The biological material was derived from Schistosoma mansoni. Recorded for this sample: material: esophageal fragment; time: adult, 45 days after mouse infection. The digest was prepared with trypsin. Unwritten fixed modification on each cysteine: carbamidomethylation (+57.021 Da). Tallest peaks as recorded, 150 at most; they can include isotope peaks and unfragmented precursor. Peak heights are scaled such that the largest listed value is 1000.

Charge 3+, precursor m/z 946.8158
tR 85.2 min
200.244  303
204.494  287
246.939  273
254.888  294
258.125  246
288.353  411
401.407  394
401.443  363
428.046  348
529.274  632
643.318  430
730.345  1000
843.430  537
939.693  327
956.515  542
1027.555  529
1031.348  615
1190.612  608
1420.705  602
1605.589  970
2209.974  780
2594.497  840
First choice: ITSSASDAVAAFGQIASAYAILSNPEQR
Certainty: 0.90
Mods: none
Formula: C123H196N34O43
Precursor mass error: +2.1 ppm
Intensity explained: 38%
Cleavages seen: 7 of 27
Residues the ladder does not order: I1-A18, P25-R28
Peak labels: 529.274 y4, 643.318 y5, 730.345 y6, 843.430 y7, 956.515 y8, 1027.555 y9, 1190.612 y10